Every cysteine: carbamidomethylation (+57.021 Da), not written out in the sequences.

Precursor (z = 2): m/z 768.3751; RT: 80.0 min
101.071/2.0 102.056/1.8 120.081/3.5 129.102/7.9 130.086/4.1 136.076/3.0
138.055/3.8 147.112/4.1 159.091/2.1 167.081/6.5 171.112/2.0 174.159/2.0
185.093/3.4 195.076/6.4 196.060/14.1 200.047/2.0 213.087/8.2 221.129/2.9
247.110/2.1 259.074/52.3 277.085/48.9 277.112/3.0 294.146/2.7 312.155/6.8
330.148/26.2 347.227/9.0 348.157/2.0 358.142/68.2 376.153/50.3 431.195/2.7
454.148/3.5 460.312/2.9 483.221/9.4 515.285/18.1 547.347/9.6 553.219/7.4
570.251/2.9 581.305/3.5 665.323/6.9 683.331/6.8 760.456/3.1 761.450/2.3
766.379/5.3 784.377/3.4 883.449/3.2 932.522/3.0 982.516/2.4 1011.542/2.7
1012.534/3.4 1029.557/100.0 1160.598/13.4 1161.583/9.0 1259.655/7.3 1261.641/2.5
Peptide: EM(ox)VMPGDNVSITVK
Confidence: 99%
PTMs: oxidation on M2; Elemental formula: C64H110N16O23S2; Calculated mass: 1534.7371 Da; Intensity explained: 75%; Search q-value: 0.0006; Observed mass: 1534.736 Da; Residues the ladder does not order: E1-M2, P5-D7, N8-V9, T12-V13
Peak identities:
101.071/2.0[unassigned] 102.056/1.8[a1] 120.081/3.5[unassigned] 129.102/7.9[y1-H2O] 130.086/4.1[y1-NH3] 136.076/3.0[unassigned]
138.055/3.8[unassigned] 147.112/4.1[y1] 159.091/2.1[unassigned] 167.081/6.5[unassigned] 171.112/2.0[unassigned] 174.159/2.0[unassigned]
185.093/3.4[unassigned] 195.076/6.4[unassigned] 196.060/14.1[unassigned] 200.047/2.0[unassigned] 213.087/8.2[b2-CH4SO] 221.129/2.9[unassigned]
247.110/2.1[int M(ox)V] 259.074/52.3[b2-H2O] 277.085/48.9[b2] 277.112/3.0[unassigned] 294.146/2.7[unassigned] 312.155/6.8[b3-CH4SO]
330.148/26.2[unassigned] 347.227/9.0[y3] 348.157/2.0[a3] 358.142/68.2[b3-H2O] 376.153/50.3[b3] 431.195/2.7[unassigned]
454.148/3.5[unassigned] 460.312/2.9[y4] 483.221/9.4[int PGDNV] 515.285/18.1[y10^2] 547.347/9.6[y5] 553.219/7.4[unassigned]
570.251/2.9[int PGDNVS] 581.305/3.5[unassigned] 665.323/6.9[unassigned] 683.331/6.8[unassigned] 760.456/3.1[y7] 761.450/2.3[unassigned]
766.379/5.3[unassigned] 784.377/3.4[unassigned] 883.449/3.2[unassigned] 932.522/3.0[unassigned] 982.516/2.4[unassigned] 1011.542/2.7[y10-H2O]
1012.534/3.4[y10-NH3] 1029.557/100.0[y10] 1160.598/13.4[y11] 1161.583/9.0[unassigned] 1259.655/7.3[y12] 1261.641/2.5[unassigned]

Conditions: The protease here was trypsin. Instrument: Q Exactive HF; fragmentation: HCD.